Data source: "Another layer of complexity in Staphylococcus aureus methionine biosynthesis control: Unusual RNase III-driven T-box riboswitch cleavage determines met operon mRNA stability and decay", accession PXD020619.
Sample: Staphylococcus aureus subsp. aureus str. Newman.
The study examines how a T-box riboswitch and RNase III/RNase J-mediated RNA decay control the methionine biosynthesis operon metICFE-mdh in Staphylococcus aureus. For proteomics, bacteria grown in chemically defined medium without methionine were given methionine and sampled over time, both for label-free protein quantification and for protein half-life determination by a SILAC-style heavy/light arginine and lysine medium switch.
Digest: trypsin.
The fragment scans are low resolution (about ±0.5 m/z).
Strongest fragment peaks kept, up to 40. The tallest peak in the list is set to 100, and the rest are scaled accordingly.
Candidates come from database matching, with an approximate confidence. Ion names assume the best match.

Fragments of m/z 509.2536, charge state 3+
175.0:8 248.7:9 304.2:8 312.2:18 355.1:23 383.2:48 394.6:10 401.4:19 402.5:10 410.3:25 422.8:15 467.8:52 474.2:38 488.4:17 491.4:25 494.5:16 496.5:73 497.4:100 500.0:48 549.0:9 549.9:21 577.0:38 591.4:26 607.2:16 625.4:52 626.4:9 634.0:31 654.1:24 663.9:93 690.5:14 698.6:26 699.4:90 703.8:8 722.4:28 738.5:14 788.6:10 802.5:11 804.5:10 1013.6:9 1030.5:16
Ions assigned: 663.9: y10++, 699.4: y11++, 496.5: y4, 625.4: y5, 383.2: y3, 591.4: b5, 410.3: b4-H2O, 549.9: y8++, 312.2: y2, 1030.5: b8, 738.5: b6, 690.5: y11-H2O++, 788.6: y6, 394.6: y6++, 248.7: y4++, 626.4: y5 13C
Top candidate: KALDYM(ox)YEIAHR
Estimated probability: 99%
Mods: oxidation on M6
Molecular formula: C68H104N18O20S
Matched intensity: 47%
Bonds covered: 9 of 11
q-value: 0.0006
Protein's organism: Staphylococcus aureus
Order taken from the database: L3-D4, H11-R12